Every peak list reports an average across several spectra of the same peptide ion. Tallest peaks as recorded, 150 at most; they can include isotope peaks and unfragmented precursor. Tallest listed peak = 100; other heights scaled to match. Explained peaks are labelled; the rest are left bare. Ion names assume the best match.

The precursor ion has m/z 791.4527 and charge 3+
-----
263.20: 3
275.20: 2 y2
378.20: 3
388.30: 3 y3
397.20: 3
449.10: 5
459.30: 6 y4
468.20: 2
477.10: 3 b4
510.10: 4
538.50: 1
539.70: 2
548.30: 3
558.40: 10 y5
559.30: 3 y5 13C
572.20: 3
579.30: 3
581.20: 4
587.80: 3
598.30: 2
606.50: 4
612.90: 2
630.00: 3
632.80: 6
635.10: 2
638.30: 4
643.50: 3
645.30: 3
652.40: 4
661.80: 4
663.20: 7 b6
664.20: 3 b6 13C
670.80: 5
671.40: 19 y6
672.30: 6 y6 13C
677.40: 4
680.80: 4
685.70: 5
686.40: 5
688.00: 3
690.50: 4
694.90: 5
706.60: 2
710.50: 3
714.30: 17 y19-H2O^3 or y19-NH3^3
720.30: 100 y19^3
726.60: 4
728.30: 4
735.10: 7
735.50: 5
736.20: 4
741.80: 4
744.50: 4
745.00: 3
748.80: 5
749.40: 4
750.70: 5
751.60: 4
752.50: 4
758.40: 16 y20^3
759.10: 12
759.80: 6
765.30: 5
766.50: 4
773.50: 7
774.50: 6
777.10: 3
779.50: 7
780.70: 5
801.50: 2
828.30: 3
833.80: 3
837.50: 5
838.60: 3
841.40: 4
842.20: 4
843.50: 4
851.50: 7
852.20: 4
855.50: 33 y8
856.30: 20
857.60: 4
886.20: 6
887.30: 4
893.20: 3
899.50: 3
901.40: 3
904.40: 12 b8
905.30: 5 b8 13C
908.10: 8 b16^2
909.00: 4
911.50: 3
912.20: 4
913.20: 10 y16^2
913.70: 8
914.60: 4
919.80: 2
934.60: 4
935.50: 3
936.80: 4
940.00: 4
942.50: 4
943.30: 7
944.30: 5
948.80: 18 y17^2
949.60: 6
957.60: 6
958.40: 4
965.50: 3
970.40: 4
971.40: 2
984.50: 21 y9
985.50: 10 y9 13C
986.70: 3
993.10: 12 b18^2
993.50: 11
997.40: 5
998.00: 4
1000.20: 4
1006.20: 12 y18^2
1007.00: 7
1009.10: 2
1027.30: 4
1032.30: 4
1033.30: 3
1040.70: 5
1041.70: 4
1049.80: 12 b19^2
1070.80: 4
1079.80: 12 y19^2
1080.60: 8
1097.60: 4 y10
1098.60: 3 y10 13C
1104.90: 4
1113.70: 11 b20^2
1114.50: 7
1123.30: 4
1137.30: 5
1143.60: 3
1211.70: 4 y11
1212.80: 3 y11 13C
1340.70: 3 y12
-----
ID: VDFDADKLKENLEALLVALKK, probability 99%
Calculated mass: 2371.3363 Da
Share of listed intensity explained: 45%
From protein: Large ribosomal subunit protein uL1 (rplA, P0A7L0)
Residues whose order the peaks leave open: K7-L8, A14-L15

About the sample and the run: Organism(s): Escherichia coli. Frag. method: CID. MS2 resolution: low (0.5 m/z tolerance).